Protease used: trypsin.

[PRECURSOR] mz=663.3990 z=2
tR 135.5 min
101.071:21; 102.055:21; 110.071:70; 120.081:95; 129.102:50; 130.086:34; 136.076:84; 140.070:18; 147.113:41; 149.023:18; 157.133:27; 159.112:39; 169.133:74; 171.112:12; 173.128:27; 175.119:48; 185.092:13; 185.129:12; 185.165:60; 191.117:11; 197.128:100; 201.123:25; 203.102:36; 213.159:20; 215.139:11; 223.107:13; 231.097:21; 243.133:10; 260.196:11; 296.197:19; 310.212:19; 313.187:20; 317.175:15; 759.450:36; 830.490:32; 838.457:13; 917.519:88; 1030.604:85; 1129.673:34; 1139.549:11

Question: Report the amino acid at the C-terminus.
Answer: R = arginine.

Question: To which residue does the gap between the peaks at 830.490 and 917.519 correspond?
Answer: Delta = 87.029; match: serine (S) (residue mass 87.032).

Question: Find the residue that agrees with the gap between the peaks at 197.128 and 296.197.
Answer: That is a gap of 99.069, so it matches valine (V) (residue mass 99.068).

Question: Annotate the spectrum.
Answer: {"175.119": "y1 +R", "759.450": "y7", "830.490": "y8 +A", "917.519": "y9 +S", "1030.604": "y10 +L", "1129.673": "y11 +V", "197.128": "b2 +VP", "296.197": "b3 +V", "169.133": "a2", "173.128": "internal-LS-CO", "185.165": "internal-VL-CO", "201.123": "internal-LS", "213.159": "internal-VL", "310.212": "internal-PVL", "120.081": "Imm-F"}

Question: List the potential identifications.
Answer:
  VPVLSAGGPLIFR | 99%

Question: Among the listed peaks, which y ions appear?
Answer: y1, y7, y8, y9, y10 and y11.